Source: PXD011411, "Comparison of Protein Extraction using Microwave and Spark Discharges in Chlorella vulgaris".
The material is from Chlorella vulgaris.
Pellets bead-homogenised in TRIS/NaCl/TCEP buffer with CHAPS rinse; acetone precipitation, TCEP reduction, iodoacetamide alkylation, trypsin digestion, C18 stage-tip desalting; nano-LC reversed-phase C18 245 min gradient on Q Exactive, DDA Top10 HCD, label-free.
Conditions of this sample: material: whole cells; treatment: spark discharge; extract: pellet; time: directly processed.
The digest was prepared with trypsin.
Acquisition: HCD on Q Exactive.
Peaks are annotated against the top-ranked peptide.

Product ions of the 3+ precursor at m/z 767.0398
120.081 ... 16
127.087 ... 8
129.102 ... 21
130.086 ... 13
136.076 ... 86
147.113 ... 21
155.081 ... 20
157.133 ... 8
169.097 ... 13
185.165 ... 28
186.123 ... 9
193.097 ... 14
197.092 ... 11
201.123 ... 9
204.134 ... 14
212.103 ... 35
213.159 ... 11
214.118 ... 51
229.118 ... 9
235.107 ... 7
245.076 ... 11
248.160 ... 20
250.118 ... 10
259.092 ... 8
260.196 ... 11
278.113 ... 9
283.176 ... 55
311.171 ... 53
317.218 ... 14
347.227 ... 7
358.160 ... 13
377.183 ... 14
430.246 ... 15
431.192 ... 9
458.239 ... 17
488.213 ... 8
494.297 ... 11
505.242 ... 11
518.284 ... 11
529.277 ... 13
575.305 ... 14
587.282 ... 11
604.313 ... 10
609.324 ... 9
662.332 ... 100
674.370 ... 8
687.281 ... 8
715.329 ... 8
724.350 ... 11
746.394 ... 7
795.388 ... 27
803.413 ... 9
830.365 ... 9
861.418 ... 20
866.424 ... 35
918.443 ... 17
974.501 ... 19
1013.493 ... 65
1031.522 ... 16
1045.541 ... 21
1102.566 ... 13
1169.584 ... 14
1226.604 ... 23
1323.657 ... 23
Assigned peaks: 147.113 = y1+ | 260.196 = y2+ | 575.305 = y4+ | 674.370 = y5+ | 803.413 = y6+ | 918.443 = y7+ | 1031.522 = y8+ | 1102.566 = y9+ | 214.118 = b2+ | 377.183 = b3+ | 505.242 = b5+ | 604.313 = b6+ | 129.102 = y1-H2O+ | 130.086 = y1-NH3+ | 197.092 = b2-NH3+ | 431.192 = b4-NH3+ | 488.213 = b5-NH3+ | 587.282 = b6-NH3+ | 186.123 = a2+ | 358.160 = int. LDE | 136.076 = Y immonium
Candidates:
1) VNYAGVTTNNYALDEVE[+57.0215]ELK, 35%
2) VNYAGVTTNNYALDEVEE[+57.0215]LK, 35%
The doubt is over which residue is modified.
Precursor neutral mass: 2298.098 Da